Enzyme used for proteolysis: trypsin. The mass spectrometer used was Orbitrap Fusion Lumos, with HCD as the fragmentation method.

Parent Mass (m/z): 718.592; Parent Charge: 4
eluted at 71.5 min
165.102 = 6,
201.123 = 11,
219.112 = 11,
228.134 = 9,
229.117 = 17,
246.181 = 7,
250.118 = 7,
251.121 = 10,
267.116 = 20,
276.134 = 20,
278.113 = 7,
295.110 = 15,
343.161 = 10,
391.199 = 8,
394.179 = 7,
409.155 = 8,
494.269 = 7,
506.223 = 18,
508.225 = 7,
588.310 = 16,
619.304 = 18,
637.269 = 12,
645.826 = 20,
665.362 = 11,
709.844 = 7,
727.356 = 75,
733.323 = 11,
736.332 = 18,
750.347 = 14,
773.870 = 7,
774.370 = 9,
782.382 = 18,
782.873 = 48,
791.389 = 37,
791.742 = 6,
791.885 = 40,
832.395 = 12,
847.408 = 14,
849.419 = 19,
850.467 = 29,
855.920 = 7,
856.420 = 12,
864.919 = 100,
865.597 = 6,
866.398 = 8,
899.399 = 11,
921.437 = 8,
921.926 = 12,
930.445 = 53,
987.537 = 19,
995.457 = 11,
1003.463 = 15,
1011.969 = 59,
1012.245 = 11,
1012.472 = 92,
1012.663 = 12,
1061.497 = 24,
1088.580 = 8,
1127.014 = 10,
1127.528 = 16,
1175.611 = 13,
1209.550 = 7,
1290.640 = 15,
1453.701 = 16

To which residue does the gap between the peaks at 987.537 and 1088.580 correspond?
That is a gap of 101.043, so it matches threonine (T) (residue mass 101.048).

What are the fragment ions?
* 246.18 = y2 +VK
* 665.36 = y6
* 850.47 = y8 +GK
* 987.54 = y9 +H
* 494.27 = y9++
* 1088.58 = y10 +T
* 1175.61 = y11 +S
* 588.31 = y11++
* 1290.64 = y12 +D
* 645.83 = y12++
* 1453.70 = y13 +Y
* 727.36 = y13++
* 791.39 = y14++ +Q
* 864.92 = y15++ +F
* 930.45 = y16++ +M
* 1011.97 = y17++ +Y
* 1061.50 = y18++ +V
* 1127.01 = y19++ +M
* 229.12 = b2 +ID
* 619.30 = b5 +LNY
* 750.35 = b6 +M
* 849.42 = b7 +V
* 1012.47 = b8 +Y
* 736.33 = b18+++
* 782.38 = y14-H2O++
* 782.87 = y14-NH3++
* 855.92 = y15-H2O++
* 856.42 = y15-NH3++
* 921.44 = y16-H2O++
* 921.93 = y16-NH3++
* 1003.46 = y17-NH3++
* 733.32 = b6-NH3
* 832.40 = b7-NH3
* 995.46 = b8-NH3
* 201.12 = a2
* 228.13 = internal-LN
* 250.12 = internal-NY-CO
* 267.12 = internal-YM-CO
* 276.13 = internal-FQ
* 278.11 = internal-NY
* 295.11 = internal-YM
* 343.16 = internal-DLN
* 391.20 = internal-LNY
* 394.18 = internal-YMV
* 409.16 = internal-NYM
* 506.22 = internal-DLNY
* 508.23 = internal-NYMV
* 791.89 = y14++ 13C

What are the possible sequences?
IDLNYMVYMFQYDSTHGKFNGTVK, confident